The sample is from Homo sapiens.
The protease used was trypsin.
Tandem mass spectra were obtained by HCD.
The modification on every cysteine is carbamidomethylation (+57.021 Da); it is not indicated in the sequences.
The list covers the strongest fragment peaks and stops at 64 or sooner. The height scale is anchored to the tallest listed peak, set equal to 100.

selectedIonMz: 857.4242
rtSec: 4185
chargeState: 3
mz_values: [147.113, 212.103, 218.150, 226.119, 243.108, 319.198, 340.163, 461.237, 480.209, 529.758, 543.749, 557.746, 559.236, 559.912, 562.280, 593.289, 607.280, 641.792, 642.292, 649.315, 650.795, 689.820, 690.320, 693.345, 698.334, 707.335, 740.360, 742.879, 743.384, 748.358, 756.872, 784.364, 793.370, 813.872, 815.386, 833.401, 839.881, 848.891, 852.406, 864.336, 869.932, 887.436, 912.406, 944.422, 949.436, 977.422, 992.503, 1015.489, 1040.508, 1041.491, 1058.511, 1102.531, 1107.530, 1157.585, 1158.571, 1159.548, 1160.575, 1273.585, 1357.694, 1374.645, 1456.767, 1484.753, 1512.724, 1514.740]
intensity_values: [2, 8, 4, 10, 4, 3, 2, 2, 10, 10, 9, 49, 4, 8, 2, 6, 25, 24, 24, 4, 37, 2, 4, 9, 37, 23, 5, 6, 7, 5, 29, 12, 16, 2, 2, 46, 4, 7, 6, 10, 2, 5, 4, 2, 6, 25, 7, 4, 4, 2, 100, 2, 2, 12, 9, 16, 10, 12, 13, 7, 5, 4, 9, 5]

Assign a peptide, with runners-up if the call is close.
(+43.01)-RENFCNIHVSLVPQPSSTGEQK
Posterior probability: 90%

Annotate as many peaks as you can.
147.113	y1
226.119	internal PQ
461.237	y4
480.209	b7-H2O²⁺
529.758	y10²⁺
557.746	b8²⁺
559.236	internal PSSTGE
562.280	y5
607.280	b9²⁺
641.792	b10-H2O²⁺
642.292	b10-H2O²⁺ iso1
649.315	y6
650.795	b10²⁺
698.334	b11-H2O²⁺
707.335	b11²⁺
748.358	b12-NH3²⁺
756.872	b12²⁺
815.386	y8-H2O
833.401	y8
864.336	b6
944.422	y9-NH3
949.436	a7
977.422	b7
1040.508	y10-H2O
1041.491	y10-NH3
1058.511	y10
1157.585	y11
1357.694	y13
1456.767	y14
1512.724	b12

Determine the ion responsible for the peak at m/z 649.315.
The ion y6 gives the peak at m/z 649.315; it corresponds to the last 6 residues (STGEQK), charge 1+.

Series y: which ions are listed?
y1, y4, y5, y6, y8, y10, y11, y13 and y14.

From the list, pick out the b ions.
b6, b7, b8, b9, b10, b11 and b12.